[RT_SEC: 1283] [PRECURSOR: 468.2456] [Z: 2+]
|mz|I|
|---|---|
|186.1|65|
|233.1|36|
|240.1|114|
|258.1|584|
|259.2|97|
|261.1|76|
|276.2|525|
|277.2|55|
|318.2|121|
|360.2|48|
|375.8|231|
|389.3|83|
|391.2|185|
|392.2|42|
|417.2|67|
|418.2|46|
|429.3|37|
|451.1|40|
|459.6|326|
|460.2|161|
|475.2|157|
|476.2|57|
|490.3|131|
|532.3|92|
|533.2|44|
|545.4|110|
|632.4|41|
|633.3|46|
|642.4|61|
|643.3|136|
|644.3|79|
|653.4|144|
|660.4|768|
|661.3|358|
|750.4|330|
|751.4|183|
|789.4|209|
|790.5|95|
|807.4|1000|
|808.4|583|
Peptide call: KGPYVDEK (confidence 99%)
Elemental formula: C42H66N10O14; Error: +0.7 ppm; Neutral mass: 934.477 Da; Residues whose order the peaks leave open: none
Peak assignments: 807.4 (y7), 660.4 (b6), 808.4 (y7 13C), 276.2 (y2), 661.3 (b6 13C), 750.4 (y6), 459.6 (precursor-18^2), 375.8 (y6^2), 789.4 (b7), 391.2 (y3), 751.4 (y6 13C), 653.4 (y5), 643.3 (b6-17), 490.3 (y4), 318.2 (y5-18^2), 545.4 (b5), 790.5 (b7 13C), 186.1 (b2), 642.4 (b6-18), 392.2 (y3 13C), 632.4 (a6), 429.3 (b4-17)

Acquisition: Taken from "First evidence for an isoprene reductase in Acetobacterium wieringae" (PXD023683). Sample details: organism: enrichment culture (Acetobacterium wieringae and Comamonas sp.); material: cells; medium: H2/bicarbonate minimal medium; treatment: isoprene; time: 10 days. Digestion of the proteins employed trypsin. The instrument was Orbitrap Fusion Lumos, and the fragmentation method was HCD. Fragment masses are of low resolution, good to about 0.5 m/z.